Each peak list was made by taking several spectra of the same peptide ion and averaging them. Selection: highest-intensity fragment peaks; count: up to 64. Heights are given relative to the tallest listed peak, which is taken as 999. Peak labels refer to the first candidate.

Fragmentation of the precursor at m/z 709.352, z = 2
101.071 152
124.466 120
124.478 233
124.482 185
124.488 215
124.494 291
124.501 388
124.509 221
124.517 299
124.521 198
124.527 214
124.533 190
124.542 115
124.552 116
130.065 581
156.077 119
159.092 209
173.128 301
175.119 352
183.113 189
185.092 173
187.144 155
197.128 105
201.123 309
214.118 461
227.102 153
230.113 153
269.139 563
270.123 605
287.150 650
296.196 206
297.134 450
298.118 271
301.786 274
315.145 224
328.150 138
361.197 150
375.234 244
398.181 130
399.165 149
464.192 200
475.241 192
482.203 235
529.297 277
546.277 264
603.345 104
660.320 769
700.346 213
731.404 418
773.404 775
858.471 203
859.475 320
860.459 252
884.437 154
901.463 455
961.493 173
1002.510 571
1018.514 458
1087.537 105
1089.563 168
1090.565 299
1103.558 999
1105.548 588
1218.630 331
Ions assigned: 101.071 -> a1 | 159.092 -> W immonium | 175.119 -> y1 | 287.150 -> a2 | 297.134 -> b2-H2O | 298.118 -> b2-NH3 | 315.145 -> b2 | 361.197 -> y2 | 398.181 -> b3-H2O | 399.165 -> b3-NH3 | 475.241 -> y3 | 546.277 -> y4 | 660.320 -> y5 | 700.346 -> prec-H2O++ | 773.404 -> y6 | 884.437 -> y7-NH3 | 901.463 -> y7 | 1002.510 -> y8 | 1103.558 -> y9
Likeliest peptide: QWTTQLNANWR
Probability: 99%
Calculated monoisotopic mass: 1416.6898 Da; Bond coverage: 9 of 10; Source protein: Iron(III) enterobactin esterase (fes, P13039); Location: 78-88; Organism: Escherichia coli

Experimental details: The sample originates from Escherichia coli. Fragmentation was carried out by HCD.